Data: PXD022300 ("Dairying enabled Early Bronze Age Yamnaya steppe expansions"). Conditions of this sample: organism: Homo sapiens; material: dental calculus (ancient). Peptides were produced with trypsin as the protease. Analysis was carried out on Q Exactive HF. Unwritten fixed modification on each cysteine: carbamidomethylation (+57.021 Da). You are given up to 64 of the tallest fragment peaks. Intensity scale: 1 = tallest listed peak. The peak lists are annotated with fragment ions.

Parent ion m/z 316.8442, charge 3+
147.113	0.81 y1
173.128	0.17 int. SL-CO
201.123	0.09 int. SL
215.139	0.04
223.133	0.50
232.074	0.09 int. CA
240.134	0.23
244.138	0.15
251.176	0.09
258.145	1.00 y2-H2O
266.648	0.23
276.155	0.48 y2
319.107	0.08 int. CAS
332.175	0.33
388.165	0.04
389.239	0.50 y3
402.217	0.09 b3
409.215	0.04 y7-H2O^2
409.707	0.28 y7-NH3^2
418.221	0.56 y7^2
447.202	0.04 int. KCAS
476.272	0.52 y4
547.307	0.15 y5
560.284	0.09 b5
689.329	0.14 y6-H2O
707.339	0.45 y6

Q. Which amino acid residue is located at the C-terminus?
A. Lysine, i.e. K.

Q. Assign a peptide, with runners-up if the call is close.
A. LKCASLQ[Deamidated]K
Reliability: 0.99

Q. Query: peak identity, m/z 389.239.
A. m/z 389.239 is labelled y3, which refers to the last 3 residues (LQK), charge 1+.